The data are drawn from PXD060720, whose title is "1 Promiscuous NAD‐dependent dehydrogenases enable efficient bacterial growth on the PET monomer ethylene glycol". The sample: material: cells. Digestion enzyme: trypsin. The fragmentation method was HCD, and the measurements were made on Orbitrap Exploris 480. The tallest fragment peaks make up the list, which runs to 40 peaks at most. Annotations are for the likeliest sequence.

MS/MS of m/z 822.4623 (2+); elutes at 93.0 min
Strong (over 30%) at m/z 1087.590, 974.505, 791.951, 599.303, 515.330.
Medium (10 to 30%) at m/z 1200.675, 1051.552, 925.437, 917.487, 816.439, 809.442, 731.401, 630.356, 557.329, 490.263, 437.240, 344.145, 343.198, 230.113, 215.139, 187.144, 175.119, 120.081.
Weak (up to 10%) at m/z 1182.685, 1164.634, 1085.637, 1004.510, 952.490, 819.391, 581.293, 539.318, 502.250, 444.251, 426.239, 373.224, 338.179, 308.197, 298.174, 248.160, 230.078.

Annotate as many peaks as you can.
175.12 y1, 187.14 a2, 215.14 b2, 230.11 internal TQ, 298.17 b3-H2O, 343.20 internal LTQ, 426.24 b4-H2O, 444.25 b4, 515.33 y5, 539.32 b5-H2O, 557.33 b5, 630.36 y6, 816.44 y7, 917.49 y8, 974.51 y9, 1087.59 y10, 1200.68 y11

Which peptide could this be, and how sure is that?
#1 TLTQLLGTWN(deam)GAVIR: high

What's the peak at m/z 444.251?
Peak at m/z 444.251, assigned b4: the first 4 residues (TLTQ), charge 1+.

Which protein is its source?
Transferase hexapeptide repeat containing protein (Pden_1750, A1B2V3), residues 47 to 61.